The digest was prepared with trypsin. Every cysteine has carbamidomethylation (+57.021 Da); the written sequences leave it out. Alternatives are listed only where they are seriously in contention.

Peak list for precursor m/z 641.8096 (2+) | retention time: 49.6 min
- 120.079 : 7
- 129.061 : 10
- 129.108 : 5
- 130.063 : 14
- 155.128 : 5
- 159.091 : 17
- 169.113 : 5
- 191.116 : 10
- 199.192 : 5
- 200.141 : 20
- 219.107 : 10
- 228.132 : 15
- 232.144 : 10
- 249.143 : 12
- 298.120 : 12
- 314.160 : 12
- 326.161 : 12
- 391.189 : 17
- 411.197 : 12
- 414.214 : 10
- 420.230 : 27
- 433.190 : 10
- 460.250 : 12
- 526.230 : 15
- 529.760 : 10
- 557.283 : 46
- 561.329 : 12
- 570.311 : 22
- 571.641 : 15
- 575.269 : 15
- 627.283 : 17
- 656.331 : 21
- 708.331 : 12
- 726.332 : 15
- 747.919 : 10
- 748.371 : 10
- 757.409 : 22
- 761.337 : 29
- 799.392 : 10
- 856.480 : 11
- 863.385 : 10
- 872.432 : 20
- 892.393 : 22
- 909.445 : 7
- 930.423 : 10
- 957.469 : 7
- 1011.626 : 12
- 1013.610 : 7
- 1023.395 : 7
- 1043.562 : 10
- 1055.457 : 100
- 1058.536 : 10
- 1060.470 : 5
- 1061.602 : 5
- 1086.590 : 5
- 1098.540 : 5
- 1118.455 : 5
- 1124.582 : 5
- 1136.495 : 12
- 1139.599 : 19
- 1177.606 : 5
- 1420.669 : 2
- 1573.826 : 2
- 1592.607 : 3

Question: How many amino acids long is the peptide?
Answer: Length: 10 residues.

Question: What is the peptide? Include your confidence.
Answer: (pyro)-QLWDTVHCLK (confidence 90%)

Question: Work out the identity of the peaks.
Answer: y3 +CLK (420.230), y4 +H (557.283), y6 +TV (757.409), y7 +D (872.432), y8++ +W (529.760), b3 +(pyro)-QLW (411.197), b4 +D (526.230), b5 +T (627.283), b6 +V (726.332), b6-H2O (708.331), immonium W (159.091)

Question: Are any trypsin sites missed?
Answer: No missed sites.

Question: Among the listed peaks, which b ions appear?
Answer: b3, b4, b5 and b6.

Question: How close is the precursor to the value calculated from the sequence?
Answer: The error is -10.1 ppm, given a calculated m/z of 641.8161.

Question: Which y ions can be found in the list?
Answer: y3, y4, y6, y7 and y8.